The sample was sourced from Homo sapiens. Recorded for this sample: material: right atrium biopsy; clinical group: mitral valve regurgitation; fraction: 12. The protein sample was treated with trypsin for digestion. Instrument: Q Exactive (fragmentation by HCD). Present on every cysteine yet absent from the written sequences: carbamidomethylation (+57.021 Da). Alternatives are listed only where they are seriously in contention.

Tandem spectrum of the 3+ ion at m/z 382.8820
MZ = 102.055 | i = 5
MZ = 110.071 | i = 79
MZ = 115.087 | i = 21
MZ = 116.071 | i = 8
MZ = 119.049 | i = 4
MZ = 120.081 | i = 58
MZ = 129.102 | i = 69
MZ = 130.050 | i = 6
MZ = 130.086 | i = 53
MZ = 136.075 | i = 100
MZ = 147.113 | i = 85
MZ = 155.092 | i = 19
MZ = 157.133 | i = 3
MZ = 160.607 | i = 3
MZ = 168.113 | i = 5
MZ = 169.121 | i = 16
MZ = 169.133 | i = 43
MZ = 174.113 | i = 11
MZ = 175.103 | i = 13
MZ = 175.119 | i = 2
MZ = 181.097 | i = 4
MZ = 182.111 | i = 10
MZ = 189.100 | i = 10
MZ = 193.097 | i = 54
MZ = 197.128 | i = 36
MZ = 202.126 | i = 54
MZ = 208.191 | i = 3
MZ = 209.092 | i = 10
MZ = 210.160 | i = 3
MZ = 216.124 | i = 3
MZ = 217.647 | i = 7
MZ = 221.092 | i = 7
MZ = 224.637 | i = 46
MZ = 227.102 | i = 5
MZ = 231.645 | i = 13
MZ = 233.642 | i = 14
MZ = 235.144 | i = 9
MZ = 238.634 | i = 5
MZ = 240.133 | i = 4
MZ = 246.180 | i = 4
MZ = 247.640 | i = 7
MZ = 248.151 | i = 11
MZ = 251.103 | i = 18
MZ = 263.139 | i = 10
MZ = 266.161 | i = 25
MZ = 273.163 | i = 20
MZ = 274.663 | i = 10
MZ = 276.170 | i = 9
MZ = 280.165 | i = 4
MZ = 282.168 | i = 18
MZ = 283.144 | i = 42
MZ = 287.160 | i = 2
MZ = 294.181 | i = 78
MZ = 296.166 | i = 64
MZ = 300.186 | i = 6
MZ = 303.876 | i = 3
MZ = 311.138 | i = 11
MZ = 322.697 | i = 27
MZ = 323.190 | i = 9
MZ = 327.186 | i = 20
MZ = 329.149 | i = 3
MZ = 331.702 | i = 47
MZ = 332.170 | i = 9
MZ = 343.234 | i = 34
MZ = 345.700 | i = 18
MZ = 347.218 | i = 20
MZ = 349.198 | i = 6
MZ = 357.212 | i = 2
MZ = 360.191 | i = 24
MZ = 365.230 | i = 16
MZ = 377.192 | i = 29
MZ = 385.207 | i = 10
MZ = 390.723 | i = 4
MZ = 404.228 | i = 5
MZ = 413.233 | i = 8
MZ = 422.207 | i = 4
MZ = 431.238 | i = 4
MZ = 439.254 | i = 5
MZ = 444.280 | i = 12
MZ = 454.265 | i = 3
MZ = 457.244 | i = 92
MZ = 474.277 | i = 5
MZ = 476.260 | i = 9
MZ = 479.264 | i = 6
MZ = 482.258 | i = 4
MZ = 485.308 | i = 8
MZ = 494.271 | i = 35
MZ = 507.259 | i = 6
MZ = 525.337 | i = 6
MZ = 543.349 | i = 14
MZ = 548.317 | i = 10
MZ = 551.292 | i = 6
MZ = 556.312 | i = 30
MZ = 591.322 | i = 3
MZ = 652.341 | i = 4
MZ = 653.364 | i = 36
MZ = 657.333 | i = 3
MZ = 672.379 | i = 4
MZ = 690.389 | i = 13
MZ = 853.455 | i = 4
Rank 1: HKVEPVYFK (prob. 0.99)
Molecular formula: C56H83N13O13 | Precursor mass error: +0.7 ppm | Explained intensity: 62% | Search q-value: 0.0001 | Neutral mass: 1145.624 Da | Order not shown by the fragments: H1-K2
Assigned peaks:
102.055 → Imm-E
110.071 → Imm-H
120.081 → Imm-F
129.102 → y1-H2O
130.086 → y1-NH3
136.075 → Imm-Y
147.113 → y1
169.133 → PV-CO internal
174.113 → b3-H2O 2+
197.128 → PV internal
209.092 → EP-H2O internal
227.102 → EP internal
235.144 → VY-CO internal
238.634 → b4-H2O 2+
247.640 → b4 2+
248.151 → b2-H2O
263.139 → VY internal
266.161 → b2
276.170 → y2-H2O
283.144 → YF-CO internal
287.160 → b5-H2O 2+
294.181 → y2
296.166 → b5 2+
311.138 → YF internal
327.186 → y5 2+
345.700 → b6 2+
347.218 → b3-H2O
357.212 → KVE internal
360.191 → PVY internal
365.230 → b3
454.265 → KVEP internal
457.244 → y3
476.260 → b4-H2O
494.271 → b4
507.259 → PVYF internal
556.312 → y4
591.322 → b5
653.364 → y5
672.379 → b6-H2O
690.389 → b6
853.455 → b7